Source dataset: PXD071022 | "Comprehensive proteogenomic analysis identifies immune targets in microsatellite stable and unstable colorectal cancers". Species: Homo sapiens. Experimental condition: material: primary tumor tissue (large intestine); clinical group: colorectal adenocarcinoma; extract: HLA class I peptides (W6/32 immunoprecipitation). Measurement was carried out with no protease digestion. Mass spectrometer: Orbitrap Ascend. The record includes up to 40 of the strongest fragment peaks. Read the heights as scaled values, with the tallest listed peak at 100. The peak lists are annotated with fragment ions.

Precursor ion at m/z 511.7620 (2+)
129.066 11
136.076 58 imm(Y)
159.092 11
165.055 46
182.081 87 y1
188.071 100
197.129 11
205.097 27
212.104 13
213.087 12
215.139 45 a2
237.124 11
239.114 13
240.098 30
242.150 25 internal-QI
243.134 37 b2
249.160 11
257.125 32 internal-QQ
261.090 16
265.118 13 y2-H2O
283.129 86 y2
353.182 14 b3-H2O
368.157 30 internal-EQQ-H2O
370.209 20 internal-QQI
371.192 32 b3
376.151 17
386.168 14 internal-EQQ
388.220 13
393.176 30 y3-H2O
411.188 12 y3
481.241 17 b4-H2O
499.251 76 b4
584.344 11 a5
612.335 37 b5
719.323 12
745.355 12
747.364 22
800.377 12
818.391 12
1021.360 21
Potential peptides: {"IEQQIQTY": "99%"}
PTMs: none
Bonds covered: 6 of 7
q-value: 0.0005
Organism: Homo sapiens
Precursor neutral mass: 1021.509 Da
Residues the ladder does not order: I1-E2